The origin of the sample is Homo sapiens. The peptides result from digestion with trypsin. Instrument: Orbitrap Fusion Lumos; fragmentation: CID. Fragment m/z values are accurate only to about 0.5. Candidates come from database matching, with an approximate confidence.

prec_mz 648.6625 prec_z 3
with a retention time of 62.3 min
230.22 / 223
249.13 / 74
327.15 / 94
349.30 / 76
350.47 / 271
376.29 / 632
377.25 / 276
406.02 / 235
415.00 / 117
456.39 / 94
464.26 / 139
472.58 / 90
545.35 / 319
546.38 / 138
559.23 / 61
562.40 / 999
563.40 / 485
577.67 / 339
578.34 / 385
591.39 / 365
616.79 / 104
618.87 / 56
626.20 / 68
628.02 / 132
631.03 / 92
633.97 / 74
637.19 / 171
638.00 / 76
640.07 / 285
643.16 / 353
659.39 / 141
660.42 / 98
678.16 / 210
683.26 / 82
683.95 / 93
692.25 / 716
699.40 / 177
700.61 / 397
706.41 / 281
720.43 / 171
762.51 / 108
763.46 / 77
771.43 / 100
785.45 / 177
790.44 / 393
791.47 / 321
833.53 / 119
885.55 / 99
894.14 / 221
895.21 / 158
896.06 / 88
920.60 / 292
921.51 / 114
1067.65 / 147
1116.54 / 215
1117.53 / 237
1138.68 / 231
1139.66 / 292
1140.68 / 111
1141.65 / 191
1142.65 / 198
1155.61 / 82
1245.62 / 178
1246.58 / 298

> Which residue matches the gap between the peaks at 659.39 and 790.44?
The gap is 131.05, which matches methionine (M), residue mass 131.04.

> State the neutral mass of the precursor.
It comes to 1942.966 Da, via (m/z − 1.00728) × 3.

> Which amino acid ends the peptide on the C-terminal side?
K, that is, lysine.

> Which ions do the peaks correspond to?
562.40 is y(2), 692.25 is b(10) 2+, 376.29 is y(1), 563.40 is y(2) isotope, 700.61 is y(9) 2+, 790.44 is b(5), 577.67 is y(7) 2+, 545.35 is b(3), 350.47 is y(3) 2+, 1116.54 is b(8), 1245.62 is b(9), 699.40 is y(3), 659.39 is b(4), 546.38 is b(3) isotope, 415.00 is y(4) 2+, 559.23 is b(8) 2+

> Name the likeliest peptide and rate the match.
* [TMT6plex]-SLDNMPNDEHWK[TMT6plex] - 0.99

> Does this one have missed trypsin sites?
The peptide contains none.

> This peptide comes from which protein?
F-box only protein 33 (FBXO33, Q7Z6M2), residues 350 to 361.